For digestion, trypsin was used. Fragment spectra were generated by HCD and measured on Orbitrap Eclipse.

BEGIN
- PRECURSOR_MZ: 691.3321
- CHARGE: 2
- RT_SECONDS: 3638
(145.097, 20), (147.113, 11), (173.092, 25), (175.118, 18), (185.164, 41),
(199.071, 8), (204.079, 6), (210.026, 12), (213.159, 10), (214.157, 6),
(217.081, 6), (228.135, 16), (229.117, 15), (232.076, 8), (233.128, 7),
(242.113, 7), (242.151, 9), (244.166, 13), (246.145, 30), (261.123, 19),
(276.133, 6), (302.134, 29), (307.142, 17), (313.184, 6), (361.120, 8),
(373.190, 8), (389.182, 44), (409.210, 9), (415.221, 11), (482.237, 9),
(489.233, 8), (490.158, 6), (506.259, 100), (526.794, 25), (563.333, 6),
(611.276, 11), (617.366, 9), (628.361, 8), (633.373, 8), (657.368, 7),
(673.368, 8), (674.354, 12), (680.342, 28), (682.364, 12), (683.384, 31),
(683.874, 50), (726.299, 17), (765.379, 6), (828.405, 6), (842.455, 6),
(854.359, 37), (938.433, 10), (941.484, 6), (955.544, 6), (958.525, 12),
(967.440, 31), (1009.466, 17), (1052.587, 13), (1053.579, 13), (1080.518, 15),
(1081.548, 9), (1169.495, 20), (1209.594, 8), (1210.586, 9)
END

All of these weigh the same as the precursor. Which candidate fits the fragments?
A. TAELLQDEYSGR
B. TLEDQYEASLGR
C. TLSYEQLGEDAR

A.

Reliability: near certain
Fragment annotation:
- a2+, 145.10
- b2+, 173.09
- y1+, 175.12
- b3+, 302.13
- b4+, 415.22
- y4+, 482.24
- y5+, 611.28
- y6+, 726.30
- y7+, 854.36
- y8+, 967.44
- y9+, 1080.52
- y10+, 1209.59